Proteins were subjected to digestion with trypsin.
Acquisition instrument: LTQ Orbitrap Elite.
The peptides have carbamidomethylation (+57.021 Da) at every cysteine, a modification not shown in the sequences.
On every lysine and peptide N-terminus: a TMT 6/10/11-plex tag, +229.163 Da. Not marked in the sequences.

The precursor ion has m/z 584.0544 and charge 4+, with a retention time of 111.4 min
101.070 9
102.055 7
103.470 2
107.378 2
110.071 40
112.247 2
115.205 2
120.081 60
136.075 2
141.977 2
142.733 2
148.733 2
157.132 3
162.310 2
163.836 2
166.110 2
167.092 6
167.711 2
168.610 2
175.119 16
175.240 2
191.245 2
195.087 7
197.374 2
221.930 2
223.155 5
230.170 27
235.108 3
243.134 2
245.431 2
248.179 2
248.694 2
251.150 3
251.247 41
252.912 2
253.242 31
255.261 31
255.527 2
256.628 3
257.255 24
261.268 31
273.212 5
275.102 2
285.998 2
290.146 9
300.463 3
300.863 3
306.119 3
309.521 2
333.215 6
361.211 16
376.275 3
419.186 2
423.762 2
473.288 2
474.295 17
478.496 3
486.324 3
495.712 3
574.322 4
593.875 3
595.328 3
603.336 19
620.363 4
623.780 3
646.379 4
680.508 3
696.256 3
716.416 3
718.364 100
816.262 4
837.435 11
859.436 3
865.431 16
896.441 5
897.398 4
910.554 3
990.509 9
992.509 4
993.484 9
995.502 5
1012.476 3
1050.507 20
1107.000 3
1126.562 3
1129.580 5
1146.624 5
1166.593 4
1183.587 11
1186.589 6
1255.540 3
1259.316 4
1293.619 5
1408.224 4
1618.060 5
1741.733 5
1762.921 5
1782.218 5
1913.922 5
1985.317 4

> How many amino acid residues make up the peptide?
Peptide length = 15 residues.

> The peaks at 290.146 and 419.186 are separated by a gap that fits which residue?
The residue mass of glutamate (E) is 129.043, which matches the gap of 129.040.

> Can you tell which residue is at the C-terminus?
It is arginine (R).

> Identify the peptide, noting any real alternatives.
MLEDFQGHLQKEEDR 0.99

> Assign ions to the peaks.
b4	718.364
imm. F	120.081
imm. H	110.071
intact tag	230.170
b7	1050.507
b3	603.336
b2	474.295
y1	175.119
b1	361.211
b5	865.431
a5	837.435
y2	290.146
imm. Q	101.070
b6	993.484
internal GH	195.087
imm. E	102.055
internal GH-CO	167.092
a1	333.215
internal HL-CO	223.155
y7	1146.624
internal QK	486.324
internal HL	251.150
internal LE	243.134
y3	419.186